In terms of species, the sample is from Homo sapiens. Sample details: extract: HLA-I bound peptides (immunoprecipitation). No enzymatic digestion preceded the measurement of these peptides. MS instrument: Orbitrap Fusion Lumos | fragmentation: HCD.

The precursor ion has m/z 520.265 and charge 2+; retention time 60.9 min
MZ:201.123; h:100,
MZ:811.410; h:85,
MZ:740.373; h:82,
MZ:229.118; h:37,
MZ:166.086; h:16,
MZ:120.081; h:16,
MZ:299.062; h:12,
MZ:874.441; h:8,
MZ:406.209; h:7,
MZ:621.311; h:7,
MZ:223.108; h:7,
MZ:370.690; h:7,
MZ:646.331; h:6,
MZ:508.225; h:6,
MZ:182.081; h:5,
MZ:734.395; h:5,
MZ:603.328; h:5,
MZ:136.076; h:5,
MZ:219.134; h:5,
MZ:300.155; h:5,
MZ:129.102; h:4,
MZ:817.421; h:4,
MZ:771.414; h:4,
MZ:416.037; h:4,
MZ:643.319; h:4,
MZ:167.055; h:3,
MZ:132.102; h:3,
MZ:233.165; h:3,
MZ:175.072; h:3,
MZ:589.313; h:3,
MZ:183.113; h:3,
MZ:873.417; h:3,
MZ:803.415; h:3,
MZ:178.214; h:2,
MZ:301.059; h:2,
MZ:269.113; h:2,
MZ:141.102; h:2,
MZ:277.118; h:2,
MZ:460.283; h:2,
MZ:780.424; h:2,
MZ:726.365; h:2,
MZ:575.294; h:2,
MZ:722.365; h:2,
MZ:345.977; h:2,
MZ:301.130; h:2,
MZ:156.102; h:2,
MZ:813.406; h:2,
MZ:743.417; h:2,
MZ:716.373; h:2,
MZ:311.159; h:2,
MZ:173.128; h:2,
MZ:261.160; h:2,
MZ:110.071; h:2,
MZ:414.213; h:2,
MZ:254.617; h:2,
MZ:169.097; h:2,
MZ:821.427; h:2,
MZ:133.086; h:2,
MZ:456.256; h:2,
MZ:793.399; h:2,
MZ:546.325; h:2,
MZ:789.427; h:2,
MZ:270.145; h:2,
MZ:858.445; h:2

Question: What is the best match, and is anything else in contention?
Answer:
1. DIAPRYTGF | secure, 99%

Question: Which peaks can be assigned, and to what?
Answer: 120.081 immonium F; 136.076 immonium Y; 141.102 int(AP-CO); 166.086 y1; 169.097 int(AP); 201.123 a2; 223.108 y2; 229.118 b2; 300.155 b3; 370.690 y6++; 406.209 y7++; 575.294 int(PRYTG); 643.319 y5; 716.373 b6; 722.365 y6-H2O; 740.373 y6; 789.427 a7; 793.399 y7-H2O; 811.410 y7; 817.421 b7; 874.441 b8
Another precursor seems to contribute: HQNQLLSSL, charge 2, m/z 520.28; its peaks: 132.102 y1; 219.134 y2; 508.225 b4; 621.311 b5; 734.395 b6; 821.427 b7